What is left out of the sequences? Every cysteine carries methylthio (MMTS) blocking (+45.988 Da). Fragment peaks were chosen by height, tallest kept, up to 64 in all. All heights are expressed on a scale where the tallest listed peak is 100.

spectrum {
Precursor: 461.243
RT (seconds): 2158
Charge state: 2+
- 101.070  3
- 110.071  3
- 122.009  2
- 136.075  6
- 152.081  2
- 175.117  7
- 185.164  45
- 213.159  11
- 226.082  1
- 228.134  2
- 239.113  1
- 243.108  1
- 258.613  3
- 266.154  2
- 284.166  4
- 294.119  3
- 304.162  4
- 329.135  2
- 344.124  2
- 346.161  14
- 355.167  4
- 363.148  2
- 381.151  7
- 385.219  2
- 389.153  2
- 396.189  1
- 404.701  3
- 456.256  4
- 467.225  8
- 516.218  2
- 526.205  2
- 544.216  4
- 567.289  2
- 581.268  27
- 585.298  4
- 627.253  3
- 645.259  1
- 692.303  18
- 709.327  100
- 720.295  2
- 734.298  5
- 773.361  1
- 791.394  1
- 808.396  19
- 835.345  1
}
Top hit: LVQNYER
Probability: 99%
Modified residues: none
Chemical formula: C40H64N12O13
Calculated monoisotopic mass: 920.4716 Da
Matched intensity: 79%
Backbone bonds with an ion: 6 of 6
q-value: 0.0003
Measured neutral mass: 920.471 Da
Labelled peaks:
709.327 y5
185.164 a2
581.268 y4
808.396 y6
692.303 y5-NH3
346.161 y5-H2O++
213.159 b2
467.225 y3
175.117 y1
136.075 imm(Y)
304.162 y2
355.167 y5++
101.070 imm(Q)
404.701 y6++
228.134 internal VQ
396.189 y6-NH3++
243.108 internal QN

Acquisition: Proteins were subjected to digestion with trypsin. Measurements were performed with LTQ Orbitrap Elite as the instrument.